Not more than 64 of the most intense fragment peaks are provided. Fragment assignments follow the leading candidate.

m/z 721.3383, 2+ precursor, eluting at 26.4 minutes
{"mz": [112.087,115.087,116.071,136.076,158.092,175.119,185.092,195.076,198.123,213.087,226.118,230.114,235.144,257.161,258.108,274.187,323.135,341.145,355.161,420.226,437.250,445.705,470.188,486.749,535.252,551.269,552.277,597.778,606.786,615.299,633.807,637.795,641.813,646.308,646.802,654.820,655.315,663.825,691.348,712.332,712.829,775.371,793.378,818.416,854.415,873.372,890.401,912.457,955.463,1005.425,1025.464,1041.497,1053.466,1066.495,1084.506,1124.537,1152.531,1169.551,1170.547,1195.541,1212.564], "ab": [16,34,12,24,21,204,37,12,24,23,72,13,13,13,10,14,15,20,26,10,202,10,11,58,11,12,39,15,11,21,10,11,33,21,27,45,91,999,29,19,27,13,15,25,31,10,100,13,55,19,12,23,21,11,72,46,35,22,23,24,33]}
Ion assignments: y1 175.119 | y2 274.187 | y3 437.250 | y4 552.277 | y7++ 486.749 | y8++ 551.269 | y9++ 615.299 | y10++ 663.825 | b2 213.087 | b3 341.145 | b4 470.188 | b7 890.401 | b7++ 445.705 | b8 1005.425 | y1-NH3 158.092 | y2-NH3 257.161 | y3-NH3 420.226 | y4-NH3 535.252 | y5-NH3 691.348 | y6-NH3 854.415 | y7-NH3 955.463 | y8-NH3 1084.506 | y9-NH3 1212.564 | y9-NH3++ 606.786 | y10-H2O++ 654.820 | y10-NH3++ 655.315 | b2-H2O 195.076 | b3-H2O 323.135 | b7-NH3 873.372 | a2 185.092 | precursor-H2O++ 712.332 | precursor-NH3++ 712.829 | internal PQ-CO 198.123 | internal PQ 226.118 | internal QE-CO 230.114 | internal QE 258.108 | internal PQE 355.161 | internal PQETYR 775.371 | imm(R-NH3) 112.087 | imm(Y) 136.076
Peptide: DPQETYRDYVR
Probability: 99%
Modified residues: none | Elemental formula: C62H92N18O22 | Backbone bonds with an ion: 8 of 10 | Neutral mass: 1440.662 Da | Stretches of unproven order: T5-R7

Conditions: Conditions of this sample: run type: standard. Ions fragmented via HCD. Sample: chemically synthesised peptides.